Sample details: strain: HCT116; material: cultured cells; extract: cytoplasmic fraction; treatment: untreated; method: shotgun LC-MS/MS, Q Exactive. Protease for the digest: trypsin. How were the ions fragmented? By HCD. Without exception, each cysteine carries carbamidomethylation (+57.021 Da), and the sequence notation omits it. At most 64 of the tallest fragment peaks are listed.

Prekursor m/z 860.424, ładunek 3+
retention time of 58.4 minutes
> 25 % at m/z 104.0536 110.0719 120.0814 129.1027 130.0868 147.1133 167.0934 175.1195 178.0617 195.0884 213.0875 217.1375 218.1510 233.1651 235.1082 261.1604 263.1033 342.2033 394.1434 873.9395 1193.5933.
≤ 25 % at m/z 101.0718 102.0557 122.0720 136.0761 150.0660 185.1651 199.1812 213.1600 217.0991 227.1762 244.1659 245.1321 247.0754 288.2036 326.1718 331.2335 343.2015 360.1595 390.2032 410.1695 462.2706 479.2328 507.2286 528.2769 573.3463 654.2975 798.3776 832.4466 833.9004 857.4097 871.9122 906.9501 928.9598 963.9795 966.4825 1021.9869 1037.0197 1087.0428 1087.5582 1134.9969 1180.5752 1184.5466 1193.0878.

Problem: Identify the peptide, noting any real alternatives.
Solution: FDMIFIVKDEHNEERDVMLAK (99%)

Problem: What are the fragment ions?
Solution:
m/z 102.0557: E immonium
m/z 104.0536: M immonium
m/z 110.0719: H immonium
m/z 120.0814: F immonium
m/z 129.1027: y1-18
m/z 130.0868: y1-17
m/z 147.1133: y1
m/z 218.1510: y2
m/z 235.1082: a2
m/z 263.1033: b2
m/z 331.2335: y3
m/z 360.1595: int DMI
m/z 394.1434: b3
m/z 462.2706: y4
m/z 479.2328: a4
m/z 507.2286: b4
m/z 654.2975: b5
m/z 857.4097: y14(2+)
m/z 906.9501: y15(2+)
m/z 1037.0197: y17(2+)

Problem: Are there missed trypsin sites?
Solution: 2 found, after K8 and R15.

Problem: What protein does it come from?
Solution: DNA replication licensing factor MCM5 (MCM5, P33992), residues 514 to 534.

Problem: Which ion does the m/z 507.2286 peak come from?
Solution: The peak at m/z 507.2286 is b4: the first 4 residues (FDMI), charge 1+.